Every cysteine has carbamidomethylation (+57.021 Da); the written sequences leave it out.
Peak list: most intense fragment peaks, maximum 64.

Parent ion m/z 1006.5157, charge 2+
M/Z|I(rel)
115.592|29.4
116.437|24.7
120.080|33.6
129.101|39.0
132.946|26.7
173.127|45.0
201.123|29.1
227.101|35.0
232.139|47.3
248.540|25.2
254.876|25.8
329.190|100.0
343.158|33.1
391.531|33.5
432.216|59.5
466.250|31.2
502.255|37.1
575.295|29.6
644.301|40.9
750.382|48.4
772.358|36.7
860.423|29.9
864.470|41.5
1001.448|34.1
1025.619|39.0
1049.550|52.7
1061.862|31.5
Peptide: SLLDGGIVEKLDQPDAEGR [0.90]
Precursor error: -2.7 ppm | Explained intensity: 28% | Bonds covered: 5 of 18 | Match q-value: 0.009 | Protein's organism: Streptomyces coelicolor | Residues the ladder does not order: S1-L2, L3-D12, P14-D15, A16-E17, G18-R19
What each peak is: 432.22 = y4+, 232.14 = y2+, 173.13 = a2+, 644.30 = y6+, 772.36 = y7+, 343.16 = int LDGG, 201.12 = b2+

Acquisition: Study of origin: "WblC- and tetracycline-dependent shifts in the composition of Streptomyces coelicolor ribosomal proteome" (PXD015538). Organism: Streptomyces coelicolor A3(2). The sample: strain: A3(2); material: 70S ribosome fraction; genotype: wblC deletion mutant; treatment: tetracycline; dose: 0.25 µg/ml; time: 2 h. Proteolysis: trypsin. Measured on Q Exactive (HCD).